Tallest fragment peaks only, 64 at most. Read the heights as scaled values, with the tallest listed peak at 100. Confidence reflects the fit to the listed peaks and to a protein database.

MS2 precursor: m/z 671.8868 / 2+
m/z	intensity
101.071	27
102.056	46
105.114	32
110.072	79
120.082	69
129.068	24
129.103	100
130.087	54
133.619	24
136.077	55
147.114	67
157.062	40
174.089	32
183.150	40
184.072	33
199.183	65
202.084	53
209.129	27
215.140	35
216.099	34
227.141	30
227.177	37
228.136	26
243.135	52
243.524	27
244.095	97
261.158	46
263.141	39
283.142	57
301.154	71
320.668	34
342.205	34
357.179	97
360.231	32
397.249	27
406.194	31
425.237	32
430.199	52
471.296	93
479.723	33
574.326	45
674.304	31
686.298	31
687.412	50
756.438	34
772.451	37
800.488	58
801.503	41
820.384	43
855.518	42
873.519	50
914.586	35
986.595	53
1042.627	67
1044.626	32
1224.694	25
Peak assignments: y1+ +K (147.114) | y2+ +N (261.158) | y3+ +V (360.231) | y5+ +DV (574.326) | y6+ +L (687.412) | y7+ +L (800.488) | y9+ +EI (1042.627) | b2+ +NS (202.084) | b3+ +V (301.154) | b4+ +E (430.199) | y1-H2O+ (129.103) | y1-NH3+ (130.087) | b2-H2O+ (184.072) | b3-H2O+ (283.142) | a2+ (174.089) | VEI internal (342.205) | Imm-E (102.056)
First choice: NSVEILLDVVNK, probability 99%
Mods: none
Molecular formula: C59H103N15O20
Bonds covered: 9 of 11
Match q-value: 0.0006
Protein match: Mitochondrial 15S rRNA processing factor CCM1 (CCM1, P48237)
Residues: 837-848
Observed mass: 1341.759 Da

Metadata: The sample was taken from Saccharomyces cerevisiae. Recorded for this sample: material: mitochondria; genotype: wild type; method: Orbitrap Exploris 480, DDA positive mode. Protease: trypsin. Note that fragmentation was by HCD.